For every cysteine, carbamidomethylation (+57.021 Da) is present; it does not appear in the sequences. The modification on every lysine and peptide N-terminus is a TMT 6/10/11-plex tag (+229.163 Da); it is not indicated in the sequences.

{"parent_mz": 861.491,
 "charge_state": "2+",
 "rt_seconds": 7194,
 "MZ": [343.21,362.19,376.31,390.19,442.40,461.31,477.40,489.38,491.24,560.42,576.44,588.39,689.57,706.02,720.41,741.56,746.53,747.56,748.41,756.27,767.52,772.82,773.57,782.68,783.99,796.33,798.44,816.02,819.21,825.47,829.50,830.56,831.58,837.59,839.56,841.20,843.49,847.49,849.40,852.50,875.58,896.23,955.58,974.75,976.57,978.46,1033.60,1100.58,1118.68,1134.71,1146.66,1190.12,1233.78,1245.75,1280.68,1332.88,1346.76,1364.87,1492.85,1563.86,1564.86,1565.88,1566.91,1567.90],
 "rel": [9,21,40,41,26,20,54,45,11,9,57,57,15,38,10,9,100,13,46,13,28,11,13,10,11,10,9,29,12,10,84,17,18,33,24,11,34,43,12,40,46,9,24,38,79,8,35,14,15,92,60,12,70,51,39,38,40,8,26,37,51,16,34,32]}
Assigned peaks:
  746.53 y5+
  1134.71 y8+
  829.50 b5-H2O+
  976.57 b6+
  1233.78 y9+
  1146.66 b8+
  576.44 y3+
  588.39 b3+
  477.40 y2+
  1245.75 b9+
  748.41 b4+
  875.58 y6+
  489.38 b2+
  847.49 b5+
  390.19 b1+
  376.31 y1+
  1346.76 b10+
  852.50 precursor-H2O++
  974.75 y7+
  1332.88 y10+
  1033.60 b7+
  362.19 a1+
  461.31 a2+
  830.56 b5-H2O+ iso1
  689.57 y4+
  1118.68 a8+
  747.56 y5+ iso1
  720.41 a4+
  560.42 a3+
Suggested sequence: CVVCVEGIVTK
How sure: 99%
Chemical formula: C69[13C]8H134N16[15N]2O21S2; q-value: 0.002; From protein: DNA replication licensing factor MCM3 (MCM3, P25205); Peptide ends: one end was not made by the enzyme; Residues the ladder does not order: none

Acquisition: The sample was sourced from Homo sapiens. Sample conditions: run type: fraction series; strain: Jurkat; material: cells; health: T-cell acute lymphoblastic leukemia cell line; time: 4 hours; tmt channels: vehicle (DMSO) x3, ALV1 1 µM, ALV2 1 µM; fraction: 11. Proteins were cut into peptides with trypsin. Setup: Orbitrap Fusion Lumos, CID. Fragments were measured at unit resolution, so match them within 0.5 m/z.